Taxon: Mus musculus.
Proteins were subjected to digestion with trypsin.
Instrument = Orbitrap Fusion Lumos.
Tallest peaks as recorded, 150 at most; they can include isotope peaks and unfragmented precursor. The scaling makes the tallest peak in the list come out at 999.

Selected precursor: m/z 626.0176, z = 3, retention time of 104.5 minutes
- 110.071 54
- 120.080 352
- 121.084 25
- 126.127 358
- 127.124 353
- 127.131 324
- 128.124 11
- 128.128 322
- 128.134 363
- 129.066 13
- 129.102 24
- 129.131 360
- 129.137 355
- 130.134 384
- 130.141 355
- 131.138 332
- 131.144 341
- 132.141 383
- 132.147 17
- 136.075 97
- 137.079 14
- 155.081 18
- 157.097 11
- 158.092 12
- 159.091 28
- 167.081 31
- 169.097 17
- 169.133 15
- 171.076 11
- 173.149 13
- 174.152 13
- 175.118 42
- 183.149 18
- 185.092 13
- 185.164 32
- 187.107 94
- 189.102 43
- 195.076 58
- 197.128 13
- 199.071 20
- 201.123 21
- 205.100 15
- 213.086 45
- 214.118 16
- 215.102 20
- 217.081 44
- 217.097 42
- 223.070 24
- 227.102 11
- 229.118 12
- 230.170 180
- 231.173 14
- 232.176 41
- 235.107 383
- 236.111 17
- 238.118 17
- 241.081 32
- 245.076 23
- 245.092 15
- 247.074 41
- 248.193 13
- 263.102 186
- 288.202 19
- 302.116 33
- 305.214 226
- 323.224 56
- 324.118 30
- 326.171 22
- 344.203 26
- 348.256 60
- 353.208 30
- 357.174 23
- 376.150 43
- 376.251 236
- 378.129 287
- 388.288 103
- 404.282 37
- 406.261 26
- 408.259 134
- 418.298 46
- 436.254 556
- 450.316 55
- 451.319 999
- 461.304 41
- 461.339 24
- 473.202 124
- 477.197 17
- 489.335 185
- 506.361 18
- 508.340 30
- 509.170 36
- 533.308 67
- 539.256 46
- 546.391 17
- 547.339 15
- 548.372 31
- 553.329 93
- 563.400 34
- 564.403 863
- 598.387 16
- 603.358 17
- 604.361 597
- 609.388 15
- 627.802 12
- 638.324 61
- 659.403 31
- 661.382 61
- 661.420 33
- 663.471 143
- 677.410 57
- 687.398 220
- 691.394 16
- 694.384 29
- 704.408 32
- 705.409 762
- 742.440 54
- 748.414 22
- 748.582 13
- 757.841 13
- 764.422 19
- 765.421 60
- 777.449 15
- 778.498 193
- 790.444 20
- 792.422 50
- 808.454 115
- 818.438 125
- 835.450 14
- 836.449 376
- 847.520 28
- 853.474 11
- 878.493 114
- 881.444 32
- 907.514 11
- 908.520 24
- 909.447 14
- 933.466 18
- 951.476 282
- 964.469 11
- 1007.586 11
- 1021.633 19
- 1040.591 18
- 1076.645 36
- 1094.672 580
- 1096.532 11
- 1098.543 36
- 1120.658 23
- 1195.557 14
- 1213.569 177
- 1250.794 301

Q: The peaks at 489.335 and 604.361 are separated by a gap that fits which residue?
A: A gap of 115.026 fits aspartate (D), residue mass 115.027.

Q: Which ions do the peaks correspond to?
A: immonium F = 120.080, immonium F 13C = 121.084, reporter ion = 126.127, reporter ion = 127.124, reporter ion = 127.131, reporter ion = 128.124, reporter ion = 128.128, reporter ion = 128.134, reporter ion = 129.131, reporter ion = 129.137, reporter ion = 130.134, reporter ion = 130.141, reporter ion = 131.138, reporter ion = 131.144, reporter ion = 132.141, reporter ion = 132.147, DV-CO internal = 187.107, DT-H2O internal = 199.071, LD-CO internal = 201.123, DV internal = 215.102, DT internal = 217.081, LD internal = 229.118, N(deam)F-CO internal = 235.107, N(deam)F-CO internal 13C = 236.111, MN(deam) internal = 247.074, N(deam)F internal = 263.102, tag ion = 305.214, a1 = 348.256, b1 = 376.251, N(deam)FD internal = 378.129, y1 = 451.319, a2 = 461.339, N(deam)FDV internal = 477.197, b2 = 489.335, MN(deam)FD internal = 509.170, y2-H2O = 546.391, y2 = 564.403, b3 = 604.361, y3 = 663.471, a4 = 677.410, b4-H2O = 687.398, b4 = 705.409, y4 = 778.498, a5 = 808.454, b5-H2O = 818.438, b5 = 836.449, b6-H2O = 933.466, b6 = 951.476, y6 = 1040.591, b7 = 1098.543, b8-H2O = 1195.557, b8 = 1213.569

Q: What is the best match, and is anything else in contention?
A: (tmtpro)-ALDTMN(deam)FDVIK(tmtpro)
Match probability: 99%